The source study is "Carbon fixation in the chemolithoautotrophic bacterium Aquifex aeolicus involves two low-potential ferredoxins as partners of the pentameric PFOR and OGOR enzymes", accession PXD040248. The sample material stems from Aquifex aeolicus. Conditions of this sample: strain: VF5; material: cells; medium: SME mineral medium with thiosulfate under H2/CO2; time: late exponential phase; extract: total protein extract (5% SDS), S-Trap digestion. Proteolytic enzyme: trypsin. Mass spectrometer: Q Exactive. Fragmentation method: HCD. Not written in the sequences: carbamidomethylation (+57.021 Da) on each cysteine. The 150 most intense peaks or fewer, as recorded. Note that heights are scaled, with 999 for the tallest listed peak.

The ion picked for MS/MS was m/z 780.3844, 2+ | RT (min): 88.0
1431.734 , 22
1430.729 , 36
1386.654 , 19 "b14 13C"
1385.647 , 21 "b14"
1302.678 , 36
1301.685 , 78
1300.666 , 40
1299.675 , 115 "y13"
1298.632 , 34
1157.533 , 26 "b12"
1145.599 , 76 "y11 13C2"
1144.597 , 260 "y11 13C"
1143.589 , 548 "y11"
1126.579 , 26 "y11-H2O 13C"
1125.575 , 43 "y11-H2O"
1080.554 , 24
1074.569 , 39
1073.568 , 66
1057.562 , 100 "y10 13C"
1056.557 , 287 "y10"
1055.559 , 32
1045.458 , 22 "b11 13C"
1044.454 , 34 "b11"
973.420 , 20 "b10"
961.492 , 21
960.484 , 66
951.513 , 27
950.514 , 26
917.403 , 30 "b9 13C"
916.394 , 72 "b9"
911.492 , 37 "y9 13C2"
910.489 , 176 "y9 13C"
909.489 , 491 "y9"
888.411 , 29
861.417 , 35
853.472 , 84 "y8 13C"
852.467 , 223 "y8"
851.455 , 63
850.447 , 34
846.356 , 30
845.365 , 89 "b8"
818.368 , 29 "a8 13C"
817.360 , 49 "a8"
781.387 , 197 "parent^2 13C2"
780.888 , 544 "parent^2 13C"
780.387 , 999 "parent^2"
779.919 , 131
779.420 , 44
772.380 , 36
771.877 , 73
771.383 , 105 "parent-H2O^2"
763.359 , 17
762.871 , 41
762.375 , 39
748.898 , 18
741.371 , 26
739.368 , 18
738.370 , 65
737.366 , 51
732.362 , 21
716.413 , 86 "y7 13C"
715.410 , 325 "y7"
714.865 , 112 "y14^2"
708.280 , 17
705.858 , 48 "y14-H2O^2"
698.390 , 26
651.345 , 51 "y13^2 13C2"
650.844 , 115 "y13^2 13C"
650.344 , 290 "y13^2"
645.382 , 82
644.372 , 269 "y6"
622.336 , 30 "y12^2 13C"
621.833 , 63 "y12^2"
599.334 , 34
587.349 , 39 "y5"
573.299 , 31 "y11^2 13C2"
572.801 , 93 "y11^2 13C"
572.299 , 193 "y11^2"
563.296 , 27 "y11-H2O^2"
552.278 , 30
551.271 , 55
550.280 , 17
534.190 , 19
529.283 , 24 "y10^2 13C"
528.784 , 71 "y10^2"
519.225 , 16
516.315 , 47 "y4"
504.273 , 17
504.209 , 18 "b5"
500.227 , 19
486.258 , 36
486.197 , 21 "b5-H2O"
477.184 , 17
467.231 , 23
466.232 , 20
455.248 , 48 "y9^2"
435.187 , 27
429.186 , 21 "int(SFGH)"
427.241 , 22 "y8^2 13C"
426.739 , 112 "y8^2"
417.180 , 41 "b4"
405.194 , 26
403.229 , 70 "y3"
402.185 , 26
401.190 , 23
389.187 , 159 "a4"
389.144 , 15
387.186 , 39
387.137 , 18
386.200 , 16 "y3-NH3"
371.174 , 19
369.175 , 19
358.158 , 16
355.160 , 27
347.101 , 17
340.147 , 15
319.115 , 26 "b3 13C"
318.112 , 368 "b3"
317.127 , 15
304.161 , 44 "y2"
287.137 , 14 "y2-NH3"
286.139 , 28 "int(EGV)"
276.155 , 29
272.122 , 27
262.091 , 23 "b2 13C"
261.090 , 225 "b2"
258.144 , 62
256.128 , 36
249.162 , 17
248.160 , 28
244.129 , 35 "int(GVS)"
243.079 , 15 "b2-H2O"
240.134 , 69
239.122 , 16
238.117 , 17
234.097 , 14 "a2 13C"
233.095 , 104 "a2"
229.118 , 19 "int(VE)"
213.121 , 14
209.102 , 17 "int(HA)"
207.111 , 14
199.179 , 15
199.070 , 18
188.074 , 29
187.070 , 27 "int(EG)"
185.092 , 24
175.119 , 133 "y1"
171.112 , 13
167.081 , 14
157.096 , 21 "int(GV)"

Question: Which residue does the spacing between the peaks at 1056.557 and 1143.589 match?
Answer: Observed difference: 87.032. Matching residue: serine (S). Residue mass: 87.032.

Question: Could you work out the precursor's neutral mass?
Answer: 1558.754 Da, which is the difference m/z − 1.00728 multiplied by 2.

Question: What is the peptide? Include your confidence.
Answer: MEGVSFGHAGAIVER, probability 99%
Likely co-fragmented peptide: KEEVIVEEVVEEK, charge 2, m/z 779.91; its peaks: b2 258.144 | y2 276.155 | b3 387.186 | y3 405.194 | b4 486.258 | y7 861.417 | y8 960.484 | b9 1055.559 | y9 1073.568 | y11 1301.685 | y12 1430.729